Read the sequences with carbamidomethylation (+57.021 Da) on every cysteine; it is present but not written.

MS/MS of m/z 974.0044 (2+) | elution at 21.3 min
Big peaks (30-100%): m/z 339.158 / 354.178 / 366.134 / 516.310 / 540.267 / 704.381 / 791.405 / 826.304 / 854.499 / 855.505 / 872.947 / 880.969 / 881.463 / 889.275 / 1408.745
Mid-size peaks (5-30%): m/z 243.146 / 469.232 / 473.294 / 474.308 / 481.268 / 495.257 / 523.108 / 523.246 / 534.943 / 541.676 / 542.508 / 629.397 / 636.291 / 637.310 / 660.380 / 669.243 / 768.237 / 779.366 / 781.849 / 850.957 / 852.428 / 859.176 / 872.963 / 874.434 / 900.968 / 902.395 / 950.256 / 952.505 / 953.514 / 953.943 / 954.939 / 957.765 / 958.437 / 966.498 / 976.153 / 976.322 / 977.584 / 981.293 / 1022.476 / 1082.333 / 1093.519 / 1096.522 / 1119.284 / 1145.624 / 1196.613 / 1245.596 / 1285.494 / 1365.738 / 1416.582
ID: VSPQQPGPSGSAPQLPKTK(carb)
Match confidence: very weak, 30%
Runners-up: VSPQQPGPSGSAPQLPK(carb)TK - very weak, 10%
Positional isomers that this scan does not fully resolve.
Measured neutral mass: 1945.994 Da
Peak identities for the first candidate: 516.31 is y4+, 881.46 is y17++ iso1, 880.97 is y17++, 704.38 is y14++, 854.50 is y7+, 791.41 is b8+, 1022.48 is b11+, 629.40 is y5+, 523.25 is b5-NH3+, 1093.52 is b12+

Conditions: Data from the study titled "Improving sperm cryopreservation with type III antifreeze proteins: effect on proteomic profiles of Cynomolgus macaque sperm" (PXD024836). Recorded for this sample: organism: Macaca fascicularis; material: sperm. Proteolysis: trypsin. The instrument in this experiment was timsTOF Pro.